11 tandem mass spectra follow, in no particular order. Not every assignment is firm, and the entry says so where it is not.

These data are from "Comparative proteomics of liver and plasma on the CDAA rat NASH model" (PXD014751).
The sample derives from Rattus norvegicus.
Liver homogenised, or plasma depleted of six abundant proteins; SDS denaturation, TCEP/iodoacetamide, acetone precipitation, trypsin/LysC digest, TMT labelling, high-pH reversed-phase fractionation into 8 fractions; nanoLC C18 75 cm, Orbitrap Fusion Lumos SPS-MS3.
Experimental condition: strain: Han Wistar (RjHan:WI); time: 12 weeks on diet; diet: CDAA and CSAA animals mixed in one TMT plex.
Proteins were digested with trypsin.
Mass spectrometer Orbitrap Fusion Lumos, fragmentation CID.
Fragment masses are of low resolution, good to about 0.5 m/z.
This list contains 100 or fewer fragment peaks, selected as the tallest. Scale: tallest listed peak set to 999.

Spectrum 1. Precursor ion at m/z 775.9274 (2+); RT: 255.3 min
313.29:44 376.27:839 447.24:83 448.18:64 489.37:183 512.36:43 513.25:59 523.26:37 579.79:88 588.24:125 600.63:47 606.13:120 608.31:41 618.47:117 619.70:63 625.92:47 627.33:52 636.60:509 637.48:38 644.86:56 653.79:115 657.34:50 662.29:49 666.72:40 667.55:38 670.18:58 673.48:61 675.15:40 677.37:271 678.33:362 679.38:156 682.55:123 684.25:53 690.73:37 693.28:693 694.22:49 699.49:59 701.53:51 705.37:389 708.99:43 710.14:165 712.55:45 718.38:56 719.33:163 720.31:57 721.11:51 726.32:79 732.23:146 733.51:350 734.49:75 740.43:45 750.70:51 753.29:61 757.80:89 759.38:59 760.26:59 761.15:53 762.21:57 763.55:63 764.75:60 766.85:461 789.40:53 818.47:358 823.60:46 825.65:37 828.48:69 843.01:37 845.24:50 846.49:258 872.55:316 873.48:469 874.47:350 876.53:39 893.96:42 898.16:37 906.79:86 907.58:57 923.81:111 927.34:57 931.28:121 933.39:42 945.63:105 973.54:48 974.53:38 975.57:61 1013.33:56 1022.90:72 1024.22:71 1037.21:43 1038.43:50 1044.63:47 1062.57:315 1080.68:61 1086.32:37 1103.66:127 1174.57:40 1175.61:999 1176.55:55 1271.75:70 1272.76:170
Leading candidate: not identified

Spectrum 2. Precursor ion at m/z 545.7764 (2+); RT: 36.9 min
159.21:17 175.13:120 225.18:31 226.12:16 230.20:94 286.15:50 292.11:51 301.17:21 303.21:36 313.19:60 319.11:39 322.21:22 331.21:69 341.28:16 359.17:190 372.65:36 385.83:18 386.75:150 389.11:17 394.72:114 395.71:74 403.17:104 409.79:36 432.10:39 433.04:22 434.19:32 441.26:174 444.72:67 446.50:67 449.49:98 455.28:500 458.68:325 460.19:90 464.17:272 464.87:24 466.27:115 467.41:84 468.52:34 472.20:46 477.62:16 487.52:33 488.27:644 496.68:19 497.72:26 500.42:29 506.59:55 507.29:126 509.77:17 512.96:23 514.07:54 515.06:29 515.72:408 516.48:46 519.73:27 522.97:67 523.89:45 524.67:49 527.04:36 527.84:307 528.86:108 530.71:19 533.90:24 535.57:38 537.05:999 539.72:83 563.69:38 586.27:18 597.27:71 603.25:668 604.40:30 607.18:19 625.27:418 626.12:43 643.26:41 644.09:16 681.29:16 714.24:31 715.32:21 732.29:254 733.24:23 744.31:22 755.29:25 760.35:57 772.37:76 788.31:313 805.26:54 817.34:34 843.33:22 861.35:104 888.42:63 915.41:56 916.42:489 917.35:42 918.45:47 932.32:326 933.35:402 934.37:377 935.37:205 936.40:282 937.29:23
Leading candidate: not identified

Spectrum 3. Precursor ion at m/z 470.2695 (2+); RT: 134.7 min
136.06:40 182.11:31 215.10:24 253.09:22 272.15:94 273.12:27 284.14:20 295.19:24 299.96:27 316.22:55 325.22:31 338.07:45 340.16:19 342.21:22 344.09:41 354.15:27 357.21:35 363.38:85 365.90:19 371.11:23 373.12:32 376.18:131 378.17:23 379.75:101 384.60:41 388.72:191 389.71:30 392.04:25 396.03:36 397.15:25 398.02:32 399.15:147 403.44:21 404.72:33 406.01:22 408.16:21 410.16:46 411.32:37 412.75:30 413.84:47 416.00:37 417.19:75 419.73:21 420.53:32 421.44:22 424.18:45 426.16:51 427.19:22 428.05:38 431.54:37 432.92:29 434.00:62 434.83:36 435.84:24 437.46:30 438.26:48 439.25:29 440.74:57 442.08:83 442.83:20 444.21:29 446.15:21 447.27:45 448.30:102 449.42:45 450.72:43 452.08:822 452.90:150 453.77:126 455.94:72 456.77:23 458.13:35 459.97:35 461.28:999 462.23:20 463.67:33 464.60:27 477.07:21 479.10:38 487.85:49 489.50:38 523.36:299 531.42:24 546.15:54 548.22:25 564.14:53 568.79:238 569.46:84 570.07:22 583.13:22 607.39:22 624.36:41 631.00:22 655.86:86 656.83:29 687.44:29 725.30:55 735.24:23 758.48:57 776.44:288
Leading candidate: unknown

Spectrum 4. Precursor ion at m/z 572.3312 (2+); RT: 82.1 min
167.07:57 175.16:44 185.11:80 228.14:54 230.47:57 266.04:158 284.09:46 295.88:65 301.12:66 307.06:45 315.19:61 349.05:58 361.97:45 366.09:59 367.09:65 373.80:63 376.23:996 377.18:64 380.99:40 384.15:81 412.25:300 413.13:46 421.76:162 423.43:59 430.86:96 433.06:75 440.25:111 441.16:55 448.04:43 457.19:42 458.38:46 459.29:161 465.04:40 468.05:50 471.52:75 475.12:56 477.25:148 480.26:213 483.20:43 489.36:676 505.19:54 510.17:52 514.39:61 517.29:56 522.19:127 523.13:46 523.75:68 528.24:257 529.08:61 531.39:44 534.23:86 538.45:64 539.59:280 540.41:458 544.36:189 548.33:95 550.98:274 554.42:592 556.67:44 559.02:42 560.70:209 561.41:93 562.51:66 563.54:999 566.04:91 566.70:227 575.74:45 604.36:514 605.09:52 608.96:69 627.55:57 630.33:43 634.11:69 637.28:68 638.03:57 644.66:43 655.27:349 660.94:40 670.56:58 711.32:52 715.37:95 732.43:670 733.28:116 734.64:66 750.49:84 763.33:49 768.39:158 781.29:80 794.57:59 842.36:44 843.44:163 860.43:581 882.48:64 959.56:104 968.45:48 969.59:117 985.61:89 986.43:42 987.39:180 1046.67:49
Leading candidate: no peptide assigned

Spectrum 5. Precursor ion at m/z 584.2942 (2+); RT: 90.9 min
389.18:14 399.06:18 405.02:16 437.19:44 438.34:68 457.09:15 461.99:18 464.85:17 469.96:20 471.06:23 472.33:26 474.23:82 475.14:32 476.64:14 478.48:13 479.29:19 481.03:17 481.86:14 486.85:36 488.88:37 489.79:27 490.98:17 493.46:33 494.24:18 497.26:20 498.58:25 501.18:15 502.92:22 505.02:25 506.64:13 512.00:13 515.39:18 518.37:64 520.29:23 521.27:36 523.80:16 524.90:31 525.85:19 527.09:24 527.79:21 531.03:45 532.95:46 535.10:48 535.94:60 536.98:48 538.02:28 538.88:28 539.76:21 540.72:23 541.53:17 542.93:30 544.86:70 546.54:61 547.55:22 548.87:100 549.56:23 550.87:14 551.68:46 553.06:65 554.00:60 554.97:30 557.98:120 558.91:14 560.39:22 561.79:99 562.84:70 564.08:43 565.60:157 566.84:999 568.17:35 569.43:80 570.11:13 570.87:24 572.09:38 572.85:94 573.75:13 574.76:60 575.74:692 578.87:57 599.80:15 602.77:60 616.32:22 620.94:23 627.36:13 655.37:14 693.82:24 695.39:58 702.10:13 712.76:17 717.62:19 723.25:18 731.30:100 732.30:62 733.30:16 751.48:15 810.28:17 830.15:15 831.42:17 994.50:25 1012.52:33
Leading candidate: unassigned

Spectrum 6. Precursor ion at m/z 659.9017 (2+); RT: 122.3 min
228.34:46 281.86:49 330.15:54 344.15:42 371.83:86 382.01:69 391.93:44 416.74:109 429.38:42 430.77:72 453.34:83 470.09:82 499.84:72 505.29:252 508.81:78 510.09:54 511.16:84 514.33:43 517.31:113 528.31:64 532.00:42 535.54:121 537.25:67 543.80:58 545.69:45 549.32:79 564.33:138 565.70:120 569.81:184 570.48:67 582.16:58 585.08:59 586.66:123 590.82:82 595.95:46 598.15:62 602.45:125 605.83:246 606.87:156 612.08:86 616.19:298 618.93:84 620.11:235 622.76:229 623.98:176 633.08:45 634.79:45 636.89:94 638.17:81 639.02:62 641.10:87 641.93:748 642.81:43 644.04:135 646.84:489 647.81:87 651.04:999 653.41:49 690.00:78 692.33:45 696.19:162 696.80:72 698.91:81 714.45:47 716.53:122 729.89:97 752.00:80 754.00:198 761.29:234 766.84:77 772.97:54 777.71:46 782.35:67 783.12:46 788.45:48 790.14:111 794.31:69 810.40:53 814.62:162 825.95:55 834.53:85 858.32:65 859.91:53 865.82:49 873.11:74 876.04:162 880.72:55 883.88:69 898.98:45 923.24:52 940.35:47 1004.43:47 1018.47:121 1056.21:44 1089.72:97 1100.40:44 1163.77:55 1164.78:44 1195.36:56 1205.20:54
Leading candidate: (+229.16)-AALTIDEK(+229.16)
Certainty: 55%
Annotation:
parent-H2O²⁺	651.04
y2	505.29
y3	620.11
b6	814.62
y7	1018.47
y5	834.53
a2	344.15

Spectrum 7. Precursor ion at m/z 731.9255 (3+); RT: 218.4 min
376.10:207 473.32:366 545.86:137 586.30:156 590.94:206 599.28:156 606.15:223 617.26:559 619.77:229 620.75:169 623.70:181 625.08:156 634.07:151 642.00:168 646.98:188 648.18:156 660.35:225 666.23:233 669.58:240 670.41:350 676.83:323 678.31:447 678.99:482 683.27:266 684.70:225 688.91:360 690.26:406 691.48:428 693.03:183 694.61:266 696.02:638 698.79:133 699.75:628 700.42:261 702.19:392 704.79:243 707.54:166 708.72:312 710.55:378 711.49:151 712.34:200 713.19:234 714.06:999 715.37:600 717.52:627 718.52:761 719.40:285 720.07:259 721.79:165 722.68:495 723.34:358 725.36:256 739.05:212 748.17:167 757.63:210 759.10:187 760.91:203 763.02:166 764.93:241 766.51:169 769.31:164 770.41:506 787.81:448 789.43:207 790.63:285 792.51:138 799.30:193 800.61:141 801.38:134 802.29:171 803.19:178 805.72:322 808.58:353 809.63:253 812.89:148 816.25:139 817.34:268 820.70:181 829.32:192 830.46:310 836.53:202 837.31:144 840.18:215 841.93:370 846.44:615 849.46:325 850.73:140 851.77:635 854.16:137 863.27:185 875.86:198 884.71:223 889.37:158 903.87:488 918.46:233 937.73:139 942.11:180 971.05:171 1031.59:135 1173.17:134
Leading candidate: no peptide assigned

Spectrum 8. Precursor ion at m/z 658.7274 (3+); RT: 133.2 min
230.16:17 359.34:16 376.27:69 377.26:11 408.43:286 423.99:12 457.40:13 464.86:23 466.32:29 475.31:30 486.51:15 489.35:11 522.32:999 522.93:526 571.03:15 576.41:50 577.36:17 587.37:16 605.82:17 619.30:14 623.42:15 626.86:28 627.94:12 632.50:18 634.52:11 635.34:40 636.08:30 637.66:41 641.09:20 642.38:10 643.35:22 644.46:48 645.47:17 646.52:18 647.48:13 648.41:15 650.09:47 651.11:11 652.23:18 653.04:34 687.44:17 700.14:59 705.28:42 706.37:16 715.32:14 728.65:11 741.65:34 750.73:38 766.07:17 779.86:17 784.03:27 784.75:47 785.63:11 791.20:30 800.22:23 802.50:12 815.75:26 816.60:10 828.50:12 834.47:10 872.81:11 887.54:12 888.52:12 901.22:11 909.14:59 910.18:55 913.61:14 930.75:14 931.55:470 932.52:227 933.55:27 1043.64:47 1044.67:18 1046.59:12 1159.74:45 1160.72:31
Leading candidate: none found

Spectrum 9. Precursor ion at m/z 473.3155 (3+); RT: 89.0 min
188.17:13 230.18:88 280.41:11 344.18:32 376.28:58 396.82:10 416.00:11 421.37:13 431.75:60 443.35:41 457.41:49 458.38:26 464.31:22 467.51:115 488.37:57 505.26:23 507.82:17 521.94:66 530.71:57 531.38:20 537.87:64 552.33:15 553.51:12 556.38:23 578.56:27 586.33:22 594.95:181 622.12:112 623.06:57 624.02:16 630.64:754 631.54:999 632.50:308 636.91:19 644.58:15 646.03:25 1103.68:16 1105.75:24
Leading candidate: (+229.16)-GVAVK(+229.16)EK(+229.16)
Certainty: 60%
Annotation:
parent-H2O³⁺	467.51
b6²⁺	521.94
y3²⁺	431.75
y1	376.28
y2-NH3	488.37
y2	505.26
b4	556.38

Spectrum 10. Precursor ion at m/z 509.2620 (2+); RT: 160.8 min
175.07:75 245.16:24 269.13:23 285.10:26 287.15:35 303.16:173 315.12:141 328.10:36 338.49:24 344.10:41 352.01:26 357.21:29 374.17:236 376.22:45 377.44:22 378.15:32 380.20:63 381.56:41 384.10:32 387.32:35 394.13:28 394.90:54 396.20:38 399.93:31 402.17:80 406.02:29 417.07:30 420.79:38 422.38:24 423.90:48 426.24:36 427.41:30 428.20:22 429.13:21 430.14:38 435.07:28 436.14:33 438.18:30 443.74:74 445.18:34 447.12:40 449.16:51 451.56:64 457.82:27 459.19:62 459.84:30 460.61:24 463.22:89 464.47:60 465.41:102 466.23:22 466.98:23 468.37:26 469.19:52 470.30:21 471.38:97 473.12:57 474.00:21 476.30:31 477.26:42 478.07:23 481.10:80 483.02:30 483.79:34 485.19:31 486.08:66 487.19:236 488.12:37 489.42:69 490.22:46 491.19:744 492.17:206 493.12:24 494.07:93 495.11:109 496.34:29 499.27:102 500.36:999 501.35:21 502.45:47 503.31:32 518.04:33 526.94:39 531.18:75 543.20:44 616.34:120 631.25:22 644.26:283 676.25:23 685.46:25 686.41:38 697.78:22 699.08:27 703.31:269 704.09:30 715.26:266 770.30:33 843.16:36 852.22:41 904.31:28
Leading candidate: unidentified

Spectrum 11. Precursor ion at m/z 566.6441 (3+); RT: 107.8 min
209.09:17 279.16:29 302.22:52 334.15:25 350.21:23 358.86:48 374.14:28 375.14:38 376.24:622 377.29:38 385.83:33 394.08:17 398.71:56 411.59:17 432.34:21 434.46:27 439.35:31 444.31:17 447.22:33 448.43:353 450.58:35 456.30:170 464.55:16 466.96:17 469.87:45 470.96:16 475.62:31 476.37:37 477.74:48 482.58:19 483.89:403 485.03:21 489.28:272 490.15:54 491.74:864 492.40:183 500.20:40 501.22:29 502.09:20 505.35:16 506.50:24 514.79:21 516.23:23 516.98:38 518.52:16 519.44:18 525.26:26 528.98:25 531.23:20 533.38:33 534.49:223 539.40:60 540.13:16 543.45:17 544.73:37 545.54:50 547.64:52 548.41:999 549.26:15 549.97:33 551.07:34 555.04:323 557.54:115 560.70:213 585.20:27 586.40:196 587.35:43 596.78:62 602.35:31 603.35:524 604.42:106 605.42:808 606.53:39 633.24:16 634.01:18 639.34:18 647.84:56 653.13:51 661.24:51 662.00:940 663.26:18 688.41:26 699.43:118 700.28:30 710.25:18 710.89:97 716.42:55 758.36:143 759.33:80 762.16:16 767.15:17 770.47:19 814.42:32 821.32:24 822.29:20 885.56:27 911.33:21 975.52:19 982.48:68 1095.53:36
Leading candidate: (+229.16)-HDNAEDALNLK(+229.16)
Certainty: 95%
Mods: a TMT 6/10/11-plex tag on the N-terminus and a TMT 6/10/11-plex tag on K11 | Elemental formula: C67[13C]8H122N18[15N]2O24 | Theoretical neutral mass: 1696.9150 Da | Bond coverage: 7 of 10 | From protein: Leucine-rich PPR motif-containing protein, mitochondrial (Lrpprc, Q5SGE0) | Location: 723-733
Annotation:
b8²⁺	548.41
b10²⁺	662.00
b7²⁺	491.74
b9²⁺	605.42
y1	376.24
y3	603.35
y2	489.28
parent-H2O³⁺	560.70
y3-NH3	586.40
b6²⁺	456.30
y4-NH3	699.43
y3 isotope	604.42
b7	982.48
b5²⁺	398.71
y4	716.42
y2 isotope	490.15
y3-NH3 isotope	587.35
y1 isotope	377.29
b8	1095.53
y4-NH3 isotope	700.28
y7²⁺	516.23
b6	911.33